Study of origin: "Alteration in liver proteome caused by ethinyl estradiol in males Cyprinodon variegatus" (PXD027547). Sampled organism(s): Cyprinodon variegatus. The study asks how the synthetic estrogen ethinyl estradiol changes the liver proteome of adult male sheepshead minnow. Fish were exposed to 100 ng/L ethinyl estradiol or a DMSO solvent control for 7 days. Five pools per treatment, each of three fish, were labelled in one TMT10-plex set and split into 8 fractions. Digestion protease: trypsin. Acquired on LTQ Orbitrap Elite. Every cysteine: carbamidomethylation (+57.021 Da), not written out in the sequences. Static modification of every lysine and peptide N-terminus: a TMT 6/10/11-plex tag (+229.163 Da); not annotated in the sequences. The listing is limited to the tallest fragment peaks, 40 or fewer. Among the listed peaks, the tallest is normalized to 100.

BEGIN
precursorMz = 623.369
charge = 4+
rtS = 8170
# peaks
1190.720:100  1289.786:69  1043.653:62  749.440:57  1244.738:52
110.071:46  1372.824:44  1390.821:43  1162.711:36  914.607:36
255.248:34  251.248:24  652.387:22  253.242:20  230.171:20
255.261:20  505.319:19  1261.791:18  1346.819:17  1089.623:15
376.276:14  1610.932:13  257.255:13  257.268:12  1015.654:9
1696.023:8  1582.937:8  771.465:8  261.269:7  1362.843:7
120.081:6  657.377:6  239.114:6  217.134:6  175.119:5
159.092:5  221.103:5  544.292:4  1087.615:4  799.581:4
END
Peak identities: y1 at 376.276; y2 at 505.319; y3 at 652.387; y4 at 749.440; b3 at 799.581; b4 at 914.607; b5 at 1043.653; b6 at 1190.720; b7 at 1289.786; b8-H2O at 1372.824; b10-H2O at 1610.932; a5 at 1015.654; a7 at 1261.791; int(TH-H2O) at 221.103; int(TH) at 239.114; imm. H at 110.071; imm. F at 120.081; whole tag at 230.171
Assignment: LKVDEFVTHTLPFEK, 0.99
Formula: C109[13C]12H191N22[15N]3O30
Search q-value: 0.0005
Protein match: S-(hydroxymethyl)glutathione dehydrogenase (A0A3Q2DLU3)
Position in protein: 342-356
Protein's organism: Cyprinodon variegatus